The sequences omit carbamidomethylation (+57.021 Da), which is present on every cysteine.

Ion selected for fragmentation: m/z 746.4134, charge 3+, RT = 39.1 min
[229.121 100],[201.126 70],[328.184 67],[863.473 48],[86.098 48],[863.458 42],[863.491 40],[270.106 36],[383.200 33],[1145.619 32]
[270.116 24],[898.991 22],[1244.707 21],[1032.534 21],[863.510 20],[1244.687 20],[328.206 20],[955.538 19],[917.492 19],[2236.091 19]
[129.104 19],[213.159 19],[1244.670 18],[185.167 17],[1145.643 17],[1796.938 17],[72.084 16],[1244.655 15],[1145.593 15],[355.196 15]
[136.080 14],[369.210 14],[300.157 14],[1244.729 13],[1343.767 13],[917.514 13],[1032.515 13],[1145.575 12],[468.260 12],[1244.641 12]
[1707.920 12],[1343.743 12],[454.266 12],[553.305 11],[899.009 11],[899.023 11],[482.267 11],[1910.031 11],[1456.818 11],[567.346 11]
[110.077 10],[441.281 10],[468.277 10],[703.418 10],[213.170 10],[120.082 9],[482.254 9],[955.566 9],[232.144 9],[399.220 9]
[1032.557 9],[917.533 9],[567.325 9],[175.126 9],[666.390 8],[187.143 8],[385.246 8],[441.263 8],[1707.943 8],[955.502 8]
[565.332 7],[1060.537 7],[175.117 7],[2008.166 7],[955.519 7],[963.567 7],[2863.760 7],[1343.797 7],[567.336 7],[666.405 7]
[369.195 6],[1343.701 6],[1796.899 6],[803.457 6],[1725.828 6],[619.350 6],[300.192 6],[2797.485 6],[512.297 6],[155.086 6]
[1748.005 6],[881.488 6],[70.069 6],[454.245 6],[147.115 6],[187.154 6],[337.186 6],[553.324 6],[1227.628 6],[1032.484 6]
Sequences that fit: {"DLVLAPGDLVVLDNHVVVHGR": "firm, 99%"}
PTMs: none | Formula: C100H165N29O29 | Calculated monoisotopic mass: 2236.2328 Da | Error: -6.4 ppm | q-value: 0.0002 | Precursor neutral mass: 2236.218 Da | Order not fixed by the main ion series: D1-L2, P6-G7
Marked peaks: 175.117 (y1+) | 232.144 (y2+) | 369.195 (y3+) | 468.260 (y4+) | 567.336 (y5+) | 666.405 (y6+) | 803.457 (y7+) | 917.514 (y8+) | 1032.534 (y9+) | 1145.619 (y10+) | 1244.687 (y11+) | 1343.743 (y12+) | 1456.818 (y13+) | 863.473 (y16++) | 898.991 (y17++) | 1910.031 (y18+) | 955.538 (y18++) | 229.121 (b2+) | 328.184 (b3+) | 441.263 (b4+) | 666.390 (b7+) | 1707.920 (y16-H2O+) | 201.126 (a2+) | 300.192 (a3+) | 270.106 (internal PGD) | 86.098 (Imm-L/I)

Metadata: Derived from Streptomyces globisporus. The sample: material: mycelium; setting: rhizosphere isolate of wild medicinal plants; medium: ISP-4 broth; time: 3 days growth; extract: intracellular proteins, tryptic digest. Digestion enzyme: trypsin. The instrument was TripleTOF 5600.